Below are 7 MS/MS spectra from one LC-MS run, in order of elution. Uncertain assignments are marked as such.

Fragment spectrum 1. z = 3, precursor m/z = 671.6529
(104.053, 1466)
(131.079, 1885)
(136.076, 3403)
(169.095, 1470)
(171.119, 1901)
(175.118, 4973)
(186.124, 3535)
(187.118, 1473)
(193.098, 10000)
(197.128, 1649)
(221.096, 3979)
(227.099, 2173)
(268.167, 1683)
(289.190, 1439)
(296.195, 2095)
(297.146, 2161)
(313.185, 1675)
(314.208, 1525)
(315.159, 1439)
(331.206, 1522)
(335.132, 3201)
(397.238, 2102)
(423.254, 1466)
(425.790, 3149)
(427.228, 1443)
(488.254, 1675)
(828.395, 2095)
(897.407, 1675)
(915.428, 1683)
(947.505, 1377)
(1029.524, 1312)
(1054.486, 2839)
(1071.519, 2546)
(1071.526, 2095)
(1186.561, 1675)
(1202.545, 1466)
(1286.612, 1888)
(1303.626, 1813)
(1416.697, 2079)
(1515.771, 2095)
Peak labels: 104.053 [M immonium], 136.076 [Y immonium], 175.118 [y1+], 193.098 [a2+], 221.096 [b2+], 296.195 [int(VLT-H2O)], 313.185 [int(NVV)], 314.208 [int(VLT)], 335.132 [b3+], 1416.697 [y12-CH4SO+]
Best match: GYNVVLTM(ox)PETMSNERR, unlikely; alternatively GYNVVLTMPETM(ox)SNERR, unlikely
Localization is not certain.

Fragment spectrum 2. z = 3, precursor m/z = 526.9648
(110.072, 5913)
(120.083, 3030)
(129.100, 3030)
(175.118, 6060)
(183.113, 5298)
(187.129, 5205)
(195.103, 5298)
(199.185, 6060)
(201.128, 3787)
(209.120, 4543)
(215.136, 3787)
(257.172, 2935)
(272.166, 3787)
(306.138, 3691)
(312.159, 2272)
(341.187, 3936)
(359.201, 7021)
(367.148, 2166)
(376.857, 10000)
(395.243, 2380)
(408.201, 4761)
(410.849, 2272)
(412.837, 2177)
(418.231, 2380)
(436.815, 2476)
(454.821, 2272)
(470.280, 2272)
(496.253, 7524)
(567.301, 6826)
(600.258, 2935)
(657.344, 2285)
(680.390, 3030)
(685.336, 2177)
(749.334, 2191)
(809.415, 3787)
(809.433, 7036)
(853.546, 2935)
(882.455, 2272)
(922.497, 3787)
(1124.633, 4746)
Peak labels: 110.072 [H immonium], 175.118 [y1+], 272.166 [y2+], 341.187 [y3-H2O+], 359.201 [y3+], 496.253 [y4+], 567.301 [y5+], 680.390 [y6+], 809.433 [y7+], 922.497 [y8+]
Best match: LLEVTTLELAHSPR, confident
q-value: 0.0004 | Protein: Ribosome maturation factor RimP (rimP, Q8NP37) | Taxon: Corynebacterium glutamicum | Order not fixed by the main ion series: L1-T6

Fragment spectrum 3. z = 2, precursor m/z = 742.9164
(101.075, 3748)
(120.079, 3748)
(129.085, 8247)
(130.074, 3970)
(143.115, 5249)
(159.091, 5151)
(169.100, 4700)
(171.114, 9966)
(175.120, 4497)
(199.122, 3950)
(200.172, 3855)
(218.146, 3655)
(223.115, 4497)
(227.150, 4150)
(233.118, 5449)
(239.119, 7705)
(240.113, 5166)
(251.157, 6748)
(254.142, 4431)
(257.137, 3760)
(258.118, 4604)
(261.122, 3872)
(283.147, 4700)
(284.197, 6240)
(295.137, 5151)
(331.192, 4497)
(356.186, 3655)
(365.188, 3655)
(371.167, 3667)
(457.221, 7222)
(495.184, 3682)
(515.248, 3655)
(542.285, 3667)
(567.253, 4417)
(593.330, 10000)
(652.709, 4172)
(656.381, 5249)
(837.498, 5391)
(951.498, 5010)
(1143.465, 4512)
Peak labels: 143.115 [a2+], 171.114 [b2+], 218.146 [y2+], 284.197 [b3+]
Best match: VALLNAEQEVSLAK, possible

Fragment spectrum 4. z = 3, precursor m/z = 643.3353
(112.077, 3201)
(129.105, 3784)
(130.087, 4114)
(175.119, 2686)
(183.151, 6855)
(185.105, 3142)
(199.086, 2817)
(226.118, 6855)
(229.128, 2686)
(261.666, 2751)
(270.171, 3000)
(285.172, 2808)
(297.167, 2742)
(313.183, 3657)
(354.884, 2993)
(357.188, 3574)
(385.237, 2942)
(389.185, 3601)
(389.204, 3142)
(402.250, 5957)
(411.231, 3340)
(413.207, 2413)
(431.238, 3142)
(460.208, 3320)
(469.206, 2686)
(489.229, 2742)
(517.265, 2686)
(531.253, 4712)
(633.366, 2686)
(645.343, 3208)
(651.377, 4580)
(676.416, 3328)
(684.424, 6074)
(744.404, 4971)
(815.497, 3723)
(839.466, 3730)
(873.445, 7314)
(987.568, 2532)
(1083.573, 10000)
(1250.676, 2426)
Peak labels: 175.119 [y1+], 389.185 [int(PQY)], 402.250 [y3+], 517.265 [y4+], 645.343 [y5+], 744.404 [y6+], 873.445 [y7+], 1083.573 [y9+]
Best match: SQPQYAAVPLEVQDNIR, probable
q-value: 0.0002 | Protein: Homoserine kinase (thrB, P07128) | Taxon: Corynebacterium glutamicum | Order not fixed by the main ion series: S1-V8, P9-L10, N15-I16

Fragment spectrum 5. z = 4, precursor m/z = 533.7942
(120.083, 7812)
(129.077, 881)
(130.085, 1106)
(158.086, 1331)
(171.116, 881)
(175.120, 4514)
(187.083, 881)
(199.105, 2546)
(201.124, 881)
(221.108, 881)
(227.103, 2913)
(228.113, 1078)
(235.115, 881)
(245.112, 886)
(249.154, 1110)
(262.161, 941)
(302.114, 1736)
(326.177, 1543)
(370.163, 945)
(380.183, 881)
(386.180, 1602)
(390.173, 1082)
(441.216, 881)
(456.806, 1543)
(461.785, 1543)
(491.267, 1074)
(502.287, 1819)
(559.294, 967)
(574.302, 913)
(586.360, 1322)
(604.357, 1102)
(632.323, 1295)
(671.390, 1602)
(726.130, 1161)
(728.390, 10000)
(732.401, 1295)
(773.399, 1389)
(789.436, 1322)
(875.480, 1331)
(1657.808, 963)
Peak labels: 120.083 [F immonium], 175.120 [y1+], 390.173 [int(GANF)], 491.267 [b5+], 604.357 [b6+], 728.390 [y6+], 732.401 [b7+], 789.436 [b8+]
Best match: AGPHKIQGIGANFIPEVLDR, probable
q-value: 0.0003 | Protein: Cysteine synthase (Cgl2562, Q8NML1) | Taxon: Corynebacterium glutamicum | Order not fixed by the main ion series: A1-K5, I9-I14, P15-D19

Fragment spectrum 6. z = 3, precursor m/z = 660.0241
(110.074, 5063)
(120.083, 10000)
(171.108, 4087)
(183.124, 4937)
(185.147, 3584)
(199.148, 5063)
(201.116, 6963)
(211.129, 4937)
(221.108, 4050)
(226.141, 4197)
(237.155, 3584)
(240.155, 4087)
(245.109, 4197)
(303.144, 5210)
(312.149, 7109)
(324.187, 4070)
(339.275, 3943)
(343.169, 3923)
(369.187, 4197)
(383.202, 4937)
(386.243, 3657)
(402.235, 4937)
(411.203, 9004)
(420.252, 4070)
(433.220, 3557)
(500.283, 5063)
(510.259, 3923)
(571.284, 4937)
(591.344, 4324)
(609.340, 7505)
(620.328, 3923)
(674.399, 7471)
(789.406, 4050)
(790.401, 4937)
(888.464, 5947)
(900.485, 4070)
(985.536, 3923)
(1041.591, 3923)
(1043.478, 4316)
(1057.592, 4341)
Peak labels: 110.074 [H immonium], 383.202 [a4+], 402.235 [b8-H2O++], 411.203 [b4+], 510.259 [b5+], 609.340 [b6+], 789.406 [y7+], 888.464 [y8+], 985.536 [y9+]
Best match: SSHVVVVLGDPVDALDISR, probable
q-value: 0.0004 | Protein: phosphoserine phosphatase (Cgl2522, Q8NMP4) | Taxon: Corynebacterium glutamicum | Order not fixed by the main ion series: S1-V4, V7-D10, D13-R19

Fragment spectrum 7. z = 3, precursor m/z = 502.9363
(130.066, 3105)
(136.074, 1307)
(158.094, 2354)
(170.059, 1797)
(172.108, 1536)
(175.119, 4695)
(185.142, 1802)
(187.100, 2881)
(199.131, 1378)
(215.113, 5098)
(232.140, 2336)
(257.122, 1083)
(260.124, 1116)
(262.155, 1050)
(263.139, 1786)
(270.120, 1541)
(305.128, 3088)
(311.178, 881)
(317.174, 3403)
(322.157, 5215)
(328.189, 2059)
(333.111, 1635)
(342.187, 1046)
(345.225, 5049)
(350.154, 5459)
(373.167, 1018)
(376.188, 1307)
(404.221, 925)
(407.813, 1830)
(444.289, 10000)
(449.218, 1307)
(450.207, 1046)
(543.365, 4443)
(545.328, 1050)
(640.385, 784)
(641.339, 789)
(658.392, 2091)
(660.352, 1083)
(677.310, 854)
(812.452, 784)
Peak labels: 136.074 [Y immonium], 158.094 [y1-NH3+], 175.119 [y1+], 215.113 [y2-NH3+], 232.140 [y2+], 263.139 [int(YV)], 322.157 [a2+], 328.189 [int(VID)], 345.225 [y3+], 350.154 [b2+], 444.289 [y4+], 449.218 [b3+], 543.365 [y5+], 640.385 [y6-H2O+], 658.392 [y6+], 812.452 [y8-H2O+]
Best match: WYVIDATDVVLGR, confident
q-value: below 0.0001 | Protein: Large ribosomal subunit protein uL13 (rplM, Q8NST6) | Taxon: Corynebacterium glutamicum | Order not fixed by the main ion series: W1-Y2, I4-T7

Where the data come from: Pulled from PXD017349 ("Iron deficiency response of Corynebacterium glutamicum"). This sample is of Corynebacterium glutamicum ATCC 13032 origin. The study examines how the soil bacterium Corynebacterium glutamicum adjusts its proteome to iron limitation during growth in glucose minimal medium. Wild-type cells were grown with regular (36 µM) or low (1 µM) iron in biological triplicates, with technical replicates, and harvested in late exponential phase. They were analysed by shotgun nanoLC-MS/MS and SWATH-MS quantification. Conditions of this sample: strain: ATCC 13032; genotype: wild type; material: cells; medium: glucose minimal medium; time: late exponential phase; treatment: regular iron; dose: 36 µM iron. Proteins were digested with trypsin. MS instrument: TripleTOF 6600.